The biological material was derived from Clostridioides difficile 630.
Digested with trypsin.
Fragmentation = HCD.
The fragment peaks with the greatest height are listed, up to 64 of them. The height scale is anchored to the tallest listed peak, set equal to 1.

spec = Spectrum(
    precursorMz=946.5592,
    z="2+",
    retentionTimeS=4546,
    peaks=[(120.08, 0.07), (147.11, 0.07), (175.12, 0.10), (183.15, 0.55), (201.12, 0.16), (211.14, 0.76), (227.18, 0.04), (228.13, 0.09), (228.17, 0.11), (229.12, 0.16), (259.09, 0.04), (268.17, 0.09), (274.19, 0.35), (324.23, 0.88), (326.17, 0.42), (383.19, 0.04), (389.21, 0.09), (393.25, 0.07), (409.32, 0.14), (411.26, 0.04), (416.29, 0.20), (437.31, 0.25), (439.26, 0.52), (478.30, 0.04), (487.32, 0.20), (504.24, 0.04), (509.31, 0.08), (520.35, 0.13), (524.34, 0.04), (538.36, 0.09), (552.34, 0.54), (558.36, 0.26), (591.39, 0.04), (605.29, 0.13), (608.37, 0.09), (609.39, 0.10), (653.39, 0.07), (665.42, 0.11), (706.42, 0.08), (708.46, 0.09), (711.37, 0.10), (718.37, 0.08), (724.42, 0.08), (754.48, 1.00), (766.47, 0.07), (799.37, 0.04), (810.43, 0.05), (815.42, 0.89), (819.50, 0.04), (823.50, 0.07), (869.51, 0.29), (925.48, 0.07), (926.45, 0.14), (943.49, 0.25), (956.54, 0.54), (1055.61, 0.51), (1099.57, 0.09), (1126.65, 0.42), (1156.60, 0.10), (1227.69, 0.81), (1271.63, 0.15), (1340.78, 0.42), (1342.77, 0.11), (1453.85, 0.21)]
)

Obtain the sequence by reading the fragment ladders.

Precursor m/z = 946.5592, charge = 2+, neutral mass = 1891.104 Da.

The y series goes from the C-terminus, and its starting value is water plus a proton (19.018):
y1 147.11: +128.09 = K
y 416.29: +269.18 = maybe L/I + R; order not shown
y 487.32: +71.03 = A
y 558.36: +71.04 = A
y 754.48: +196.12 = maybe P + V; order not shown
y 869.51: +115.03 = D
y 956.54: +87.03 = S
y 1055.61: +99.07 = V
y 1126.65: +71.04 = A
y 1227.69: +101.04 = T
y 1340.78: +113.09 = L/I
y 1453.85: +113.07 = L/I
Remaining mass between the last y ion and MH+: 438.26 = a gap of unknown composition

b fragments, read from the N-terminus, starting with one proton (1.007):
b2 229.12: +228.11 = maybe D + L/I, or E + V, or M + P; order not shown
b3 326.17: +97.05 = P
b4 439.26: +113.09 = L/I
b5 552.34: +113.08 = L/I
b6 665.42: +113.08 = L/I
b7 766.47: +101.05 = T

That gives <228.11>PLLLTAVSD<196.12>AA<269.18>K; these steps do not settle the rest. Mass does not tell L from I, so L stands for either.

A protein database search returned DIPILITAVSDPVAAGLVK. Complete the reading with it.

DI accounts for the 228.11 gap (calc. 228.111).
PV accounts for the 196.12 gap (calc. 196.121).
GLV accounts for the 269.18 gap (calc. 269.174).
Total: 1891.103 Da calculated, 1891.104 Da from the precursor.

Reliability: 99%
Labelled peaks: {"y1+": 147.11, "internal-IP-CO": 183.15, "a2+": 201.12, "internal-IP": 211.14, "internal-IL": 227.18, "y2-H2O+": 228.17, "b2+": 229.12, "internal-PVA": 268.17, "internal-IPI": 324.23, "b3+": 326.17, "internal-DPVA": 383.19, "a4+": 411.26, "y4+": 416.29, "internal-IPIL": 437.31, "b4+": 439.26, "y5+": 487.32, "internal-PVAAGL": 509.31, "a5+": 524.34, "internal-PILIT": 538.36, "b5+": 552.34, "y6+": 558.36, "b6+": 665.42, "y8+": 754.48, "b7+": 766.47, "b8-H2O+": 819.50, "y17-H2O++": 823.50, "y9+": 869.51, "y10+": 956.54, "y11+": 1055.61, "y12+": 1126.65, "y13+": 1227.69, "y14+": 1340.78, "y15+": 1453.85}